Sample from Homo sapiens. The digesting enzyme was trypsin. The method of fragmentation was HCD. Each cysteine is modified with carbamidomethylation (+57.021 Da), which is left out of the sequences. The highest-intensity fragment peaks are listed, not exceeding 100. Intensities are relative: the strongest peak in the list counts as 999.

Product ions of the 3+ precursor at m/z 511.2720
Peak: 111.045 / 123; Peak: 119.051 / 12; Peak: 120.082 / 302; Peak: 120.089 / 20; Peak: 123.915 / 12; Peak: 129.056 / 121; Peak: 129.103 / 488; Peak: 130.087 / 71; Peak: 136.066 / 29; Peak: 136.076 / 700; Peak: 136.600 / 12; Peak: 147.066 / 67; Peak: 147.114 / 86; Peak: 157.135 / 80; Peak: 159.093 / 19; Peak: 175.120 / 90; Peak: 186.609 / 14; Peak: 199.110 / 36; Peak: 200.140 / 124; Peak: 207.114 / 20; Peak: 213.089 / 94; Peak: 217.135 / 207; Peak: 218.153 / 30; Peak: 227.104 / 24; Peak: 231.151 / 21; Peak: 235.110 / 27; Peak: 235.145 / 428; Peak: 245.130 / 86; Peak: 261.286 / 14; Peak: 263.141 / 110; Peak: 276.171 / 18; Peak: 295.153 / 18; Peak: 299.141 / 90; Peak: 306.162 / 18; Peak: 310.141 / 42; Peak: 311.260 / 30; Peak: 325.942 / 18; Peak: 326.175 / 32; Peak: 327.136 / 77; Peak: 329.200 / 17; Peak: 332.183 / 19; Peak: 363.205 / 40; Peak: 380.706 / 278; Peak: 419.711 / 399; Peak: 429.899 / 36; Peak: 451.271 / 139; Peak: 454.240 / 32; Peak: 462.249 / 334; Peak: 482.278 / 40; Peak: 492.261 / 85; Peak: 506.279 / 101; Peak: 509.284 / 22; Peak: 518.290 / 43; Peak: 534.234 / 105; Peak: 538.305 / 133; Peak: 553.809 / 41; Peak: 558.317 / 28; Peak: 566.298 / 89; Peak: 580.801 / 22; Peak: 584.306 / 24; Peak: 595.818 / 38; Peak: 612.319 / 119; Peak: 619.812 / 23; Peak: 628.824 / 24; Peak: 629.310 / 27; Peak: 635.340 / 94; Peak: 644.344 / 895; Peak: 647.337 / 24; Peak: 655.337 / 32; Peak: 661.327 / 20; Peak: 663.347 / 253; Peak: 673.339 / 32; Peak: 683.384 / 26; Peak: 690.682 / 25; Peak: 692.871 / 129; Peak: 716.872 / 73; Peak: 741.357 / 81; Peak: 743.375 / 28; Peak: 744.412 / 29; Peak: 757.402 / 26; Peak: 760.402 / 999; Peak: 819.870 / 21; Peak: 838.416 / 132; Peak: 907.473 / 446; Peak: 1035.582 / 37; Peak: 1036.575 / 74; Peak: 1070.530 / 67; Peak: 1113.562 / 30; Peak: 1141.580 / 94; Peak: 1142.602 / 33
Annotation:
175.120  y1+
451.271  y3+
566.298  y4+
663.347  y5+
332.183  y5++
760.402  y6+
380.706  y6++
907.473  y7+
454.240  y7++
518.290  y8++
553.809  y9++
635.340  y10++
716.872  y11++
263.141  b2+
743.375  y6-NH3+
509.284  y8-H2O++
245.130  b2-H2O+
235.145  a2+
200.140  int(AK)
207.114  int(YA-CO)
213.089  int(PD)
235.110  int(YA)
276.171  int(KF)
299.141  int(YY-CO)
310.141  int(PPD)
326.175  int(PDI)
327.136  int(YY)
363.205  int(YAK)
120.082  Imm-F
136.076  Imm-Y
Top candidate: VYYAKFPPDIYR [99%]
Calculated monoisotopic mass: 1530.7871 Da
Error: +4.6 ppm
Matched intensity: 50%
Backbone bonds with an ion: 10 of 11
Protein: Uracil phosphoribosyltransferase homolog (UPRT, Q96BW1)
Order not shown by the fragments: I10-Y11